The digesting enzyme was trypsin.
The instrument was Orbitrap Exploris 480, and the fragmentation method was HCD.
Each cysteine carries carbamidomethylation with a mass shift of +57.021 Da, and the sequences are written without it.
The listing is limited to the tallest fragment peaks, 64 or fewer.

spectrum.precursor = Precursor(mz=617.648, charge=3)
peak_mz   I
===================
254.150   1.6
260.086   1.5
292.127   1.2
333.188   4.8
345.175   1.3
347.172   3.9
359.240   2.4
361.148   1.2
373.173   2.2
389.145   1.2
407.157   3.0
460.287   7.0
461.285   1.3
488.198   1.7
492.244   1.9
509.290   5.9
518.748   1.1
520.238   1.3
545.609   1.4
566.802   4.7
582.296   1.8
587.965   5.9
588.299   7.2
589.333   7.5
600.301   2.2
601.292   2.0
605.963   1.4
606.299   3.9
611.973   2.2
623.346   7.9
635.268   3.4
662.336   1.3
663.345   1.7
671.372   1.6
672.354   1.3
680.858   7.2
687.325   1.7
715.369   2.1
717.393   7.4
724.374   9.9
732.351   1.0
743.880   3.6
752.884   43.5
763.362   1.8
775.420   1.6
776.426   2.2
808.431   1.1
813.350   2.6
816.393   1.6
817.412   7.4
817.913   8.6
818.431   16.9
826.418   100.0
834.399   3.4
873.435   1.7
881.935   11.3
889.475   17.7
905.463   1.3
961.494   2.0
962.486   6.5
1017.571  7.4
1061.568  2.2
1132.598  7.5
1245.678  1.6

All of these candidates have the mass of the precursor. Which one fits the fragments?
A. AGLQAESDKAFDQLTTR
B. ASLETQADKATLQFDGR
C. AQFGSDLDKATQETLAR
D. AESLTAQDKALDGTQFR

Answer: C

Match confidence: 99%
Matched peaks: 260.086 (internal GSD); 292.127 (internal FGS); 347.172 (b3+); 359.240 (y3+); 373.173 (internal GSDL); 407.157 (internal FGSD); 460.287 (y4+); 509.290 (y9++); 566.802 (y10++); 589.333 (y5+); 611.973 (parent-NH3+++); 623.346 (y11++); 680.858 (y12++); 687.325 (b13-H2O++); 715.369 (y13-H2O++); 717.393 (y6+); 724.374 (y13++); 743.880 (y14-H2O++); 752.884 (y14++); 817.412 (y15-H2O++); 817.913 (y15-NH3++); 818.431 (y7+); 826.418 (y15++); 881.935 (y16-NH3++); 889.475 (y8+); 1017.571 (y9+); 1132.598 (y10+); 1245.678 (y11+)